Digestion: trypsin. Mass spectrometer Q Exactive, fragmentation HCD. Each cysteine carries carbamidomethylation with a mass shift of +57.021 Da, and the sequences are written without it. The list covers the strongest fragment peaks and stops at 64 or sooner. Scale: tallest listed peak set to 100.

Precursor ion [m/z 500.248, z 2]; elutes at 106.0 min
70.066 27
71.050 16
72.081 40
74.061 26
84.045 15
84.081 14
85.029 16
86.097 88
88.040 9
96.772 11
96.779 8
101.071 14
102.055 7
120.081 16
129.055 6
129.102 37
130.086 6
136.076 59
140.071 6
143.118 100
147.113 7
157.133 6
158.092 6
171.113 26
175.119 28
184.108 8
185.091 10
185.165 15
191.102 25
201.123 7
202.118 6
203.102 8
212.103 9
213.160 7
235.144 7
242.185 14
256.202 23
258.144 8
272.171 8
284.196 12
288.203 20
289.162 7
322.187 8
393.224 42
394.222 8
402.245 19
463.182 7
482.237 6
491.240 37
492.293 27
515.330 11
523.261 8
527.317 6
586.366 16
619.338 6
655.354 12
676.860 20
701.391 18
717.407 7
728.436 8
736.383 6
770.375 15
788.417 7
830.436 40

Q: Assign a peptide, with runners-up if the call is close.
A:
- QTDYVAFR - 99%

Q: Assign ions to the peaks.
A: 175.12 (y1) | 322.19 (y2) | 393.22 (y3) | 492.29 (y4) | 655.35 (y5) | 770.38 (y6) | 158.09 (y1-NH3) | 212.10 (b2-H2O) | 101.07 (a1) | 202.12 (a2) | 491.24 (prec-H2O^2) | 72.08 (immonium V) | 74.06 (immonium T) | 84.05 (immonium Q-NH3) | 88.04 (immonium D) | 120.08 (immonium F) | 136.08 (immonium Y)

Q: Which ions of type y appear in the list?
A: y1, y2, y3, y4, y5 and y6.

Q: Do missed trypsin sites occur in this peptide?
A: The peptide contains none.

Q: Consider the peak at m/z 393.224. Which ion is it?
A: The peak at m/z 393.224 is y3: the last 3 residues (AFR), charge 1+.